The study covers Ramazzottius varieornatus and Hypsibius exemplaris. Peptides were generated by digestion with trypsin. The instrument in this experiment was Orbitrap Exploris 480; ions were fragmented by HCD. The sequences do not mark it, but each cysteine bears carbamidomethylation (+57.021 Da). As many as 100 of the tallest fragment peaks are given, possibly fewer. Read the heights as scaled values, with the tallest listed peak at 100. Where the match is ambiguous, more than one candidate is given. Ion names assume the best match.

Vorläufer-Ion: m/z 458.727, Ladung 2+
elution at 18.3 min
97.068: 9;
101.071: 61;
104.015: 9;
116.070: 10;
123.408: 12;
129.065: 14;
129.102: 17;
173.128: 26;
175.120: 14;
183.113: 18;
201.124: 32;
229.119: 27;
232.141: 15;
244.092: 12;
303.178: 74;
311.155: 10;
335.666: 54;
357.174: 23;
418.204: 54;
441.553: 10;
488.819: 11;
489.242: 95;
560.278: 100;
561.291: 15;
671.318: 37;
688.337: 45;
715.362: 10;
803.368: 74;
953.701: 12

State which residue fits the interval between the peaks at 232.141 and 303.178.
They sit 71.037 apart, and that matches alanine (A) (residue mass 71.037).

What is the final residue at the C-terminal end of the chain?
R, that is, arginine.

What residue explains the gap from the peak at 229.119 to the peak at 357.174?
Observed 128.055, residue mass 128.059, matched to glutamine (Q).

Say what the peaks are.
175.120 is y1+ +R, 232.141 is y2+ +G, 303.178 is y3+ +A, 418.204 is y4+ +D, 489.242 is y5+ +A, 560.278 is y6+ +A, 688.337 is y7+ +Q, 803.368 is y8+ +D, 229.119 is b2+ +LD, 357.174 is b3+ +Q, 671.318 is y7-NH3+, 335.666 is y7-H2O++, 201.124 is a2+, 129.065 is int. AG, 244.092 is int. DQ, 101.071 is imm. Q

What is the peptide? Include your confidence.
LDQAADAGR
Probability: 99%

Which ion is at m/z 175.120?
The peak at m/z 175.120 is the ion y1+, which here means the last residue (R), charge 1+.

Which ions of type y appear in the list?
y1, y2, y3, y4, y5, y6, y7 and y8.

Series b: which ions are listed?
b2 and b3.

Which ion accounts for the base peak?
Peak at m/z 560.278, assigned y6+: the last 6 residues (AADAGR), charge 1+.